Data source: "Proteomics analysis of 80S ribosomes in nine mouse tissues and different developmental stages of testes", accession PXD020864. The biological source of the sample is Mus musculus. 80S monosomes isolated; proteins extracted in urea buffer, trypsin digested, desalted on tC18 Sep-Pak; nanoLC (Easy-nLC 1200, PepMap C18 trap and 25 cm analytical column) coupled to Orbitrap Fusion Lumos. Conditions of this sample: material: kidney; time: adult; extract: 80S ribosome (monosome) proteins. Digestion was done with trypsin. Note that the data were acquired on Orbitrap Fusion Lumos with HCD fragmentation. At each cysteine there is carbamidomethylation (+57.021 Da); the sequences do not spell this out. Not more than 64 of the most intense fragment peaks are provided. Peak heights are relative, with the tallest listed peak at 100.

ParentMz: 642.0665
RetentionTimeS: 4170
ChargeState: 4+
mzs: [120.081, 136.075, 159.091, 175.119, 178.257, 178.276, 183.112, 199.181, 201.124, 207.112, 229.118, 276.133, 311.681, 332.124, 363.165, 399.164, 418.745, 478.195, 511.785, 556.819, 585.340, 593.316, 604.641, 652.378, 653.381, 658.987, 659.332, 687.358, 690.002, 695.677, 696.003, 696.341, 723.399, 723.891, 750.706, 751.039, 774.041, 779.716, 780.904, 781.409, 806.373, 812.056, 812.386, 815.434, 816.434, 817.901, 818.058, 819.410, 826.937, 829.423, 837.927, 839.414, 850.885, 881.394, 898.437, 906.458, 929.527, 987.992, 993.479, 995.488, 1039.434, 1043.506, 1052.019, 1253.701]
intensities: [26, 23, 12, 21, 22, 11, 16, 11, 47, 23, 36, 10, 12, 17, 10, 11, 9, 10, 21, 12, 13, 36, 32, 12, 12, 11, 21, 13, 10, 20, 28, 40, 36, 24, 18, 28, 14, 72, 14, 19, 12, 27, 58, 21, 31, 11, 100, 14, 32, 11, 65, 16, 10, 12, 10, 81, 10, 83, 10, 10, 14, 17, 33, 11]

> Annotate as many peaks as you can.
y1: 175.119
y5(2+): 311.681
y6: 723.399
y7(2+): 418.745
y8(2+): 511.785
y9(2+): 593.316
y12(2+): 780.904
y13(2+): 837.927
y14(2+): 906.458
y14(3+): 604.641
y15(2+): 987.992
y15(3+): 658.987
y16(2+): 1052.019
y17(3+): 750.706
y18(3+): 779.716
y19(3+): 818.058
b2: 229.118
y13-17(2+): 829.423
y16-17(2+): 1043.506
a2: 201.124
FQ internal: 276.133
SFQ internal: 363.165
DSFQ internal: 478.195
immonium F: 120.081
immonium Y: 136.075
immonium W: 159.091
y17(3+) isotope: 751.039
y12(2+) isotope: 781.409

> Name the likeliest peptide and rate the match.
IDSFQYHNDFIYWLTPHGRR
Certainty: confident